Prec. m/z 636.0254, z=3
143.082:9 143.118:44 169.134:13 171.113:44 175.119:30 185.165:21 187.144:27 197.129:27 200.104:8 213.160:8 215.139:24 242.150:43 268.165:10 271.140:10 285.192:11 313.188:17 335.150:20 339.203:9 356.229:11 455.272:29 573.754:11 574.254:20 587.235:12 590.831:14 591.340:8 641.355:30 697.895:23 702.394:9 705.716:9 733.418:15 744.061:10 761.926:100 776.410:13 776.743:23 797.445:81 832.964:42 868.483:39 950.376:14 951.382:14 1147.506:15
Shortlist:
1) GLAAAGALTGVDVLHAGTRR: 0.99
Elemental formula: C81H140N28O25
Calculated mass: 1905.0544 Da
Intensity explained: 76%
Bond coverage: 10 of 19
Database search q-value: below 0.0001
Organism: Frankia alni
Precursor neutral mass: 1905.054 Da
Residues the ladder does not order: G1-L2, G10-D12, V13-R19
Annotated peaks: 761.926 [y15++], 797.445 [y16++], 171.113 [b2], 143.118 [a2], 242.150 [b3], 832.964 [y17++], 868.483 [y18++], 175.119 [y1], 641.355 [y12++], 455.272 [y8++], 197.129 [int(LT-H2O)], 187.144 [int(LT-CO)], 215.139 [int(LT)], 697.895 [y13++], 185.165 [int(VL-CO)], 313.188 [b4], 733.418 [y14++], 590.831 [y11++], 285.192 [a4], 271.140 [int(AAAG)], 143.082 [int(AA)], 200.104 [int(AAG)], 213.160 [int(VL)]

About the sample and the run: Taxonomy: Frankia alni ACN14a. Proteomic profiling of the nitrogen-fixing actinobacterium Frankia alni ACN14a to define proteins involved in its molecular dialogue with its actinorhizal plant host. Recorded for this sample: strain: ACN14a. Enzyme used for proteolysis: trypsin. Measured on Q Exactive.